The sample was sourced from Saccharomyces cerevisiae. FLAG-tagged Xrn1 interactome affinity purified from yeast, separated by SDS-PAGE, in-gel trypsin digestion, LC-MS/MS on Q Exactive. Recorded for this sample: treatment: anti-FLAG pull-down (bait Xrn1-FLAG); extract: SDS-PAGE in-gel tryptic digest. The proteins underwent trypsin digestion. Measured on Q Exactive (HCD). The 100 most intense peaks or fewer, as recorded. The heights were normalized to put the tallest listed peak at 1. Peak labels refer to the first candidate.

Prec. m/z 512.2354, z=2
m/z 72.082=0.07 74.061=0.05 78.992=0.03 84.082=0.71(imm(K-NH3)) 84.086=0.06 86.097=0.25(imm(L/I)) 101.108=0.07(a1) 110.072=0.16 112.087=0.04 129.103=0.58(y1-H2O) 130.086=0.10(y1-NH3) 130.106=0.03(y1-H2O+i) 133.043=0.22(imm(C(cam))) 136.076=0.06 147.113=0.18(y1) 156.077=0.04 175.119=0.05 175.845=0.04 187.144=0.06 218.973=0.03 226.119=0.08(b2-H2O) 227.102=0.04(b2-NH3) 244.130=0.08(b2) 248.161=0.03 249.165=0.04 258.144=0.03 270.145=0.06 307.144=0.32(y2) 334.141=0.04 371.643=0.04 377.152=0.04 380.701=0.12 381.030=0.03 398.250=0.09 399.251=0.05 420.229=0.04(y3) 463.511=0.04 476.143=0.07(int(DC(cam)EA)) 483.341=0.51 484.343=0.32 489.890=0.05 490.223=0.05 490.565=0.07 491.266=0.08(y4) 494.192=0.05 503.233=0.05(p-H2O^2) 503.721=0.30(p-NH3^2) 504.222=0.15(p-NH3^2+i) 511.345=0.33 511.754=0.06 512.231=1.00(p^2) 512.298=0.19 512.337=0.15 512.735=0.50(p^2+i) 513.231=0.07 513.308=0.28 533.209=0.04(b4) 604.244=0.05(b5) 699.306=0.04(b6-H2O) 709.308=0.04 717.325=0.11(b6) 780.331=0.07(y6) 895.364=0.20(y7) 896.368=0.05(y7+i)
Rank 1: KDC(cam)EAIC(cam)K
Conf.: firm, 99%
Also possible: none
Mods: carbamidomethylation on C3 and carbamidomethylation on C7 | Chemical formula: C40H70N12O15S2 | Error: +3.7 ppm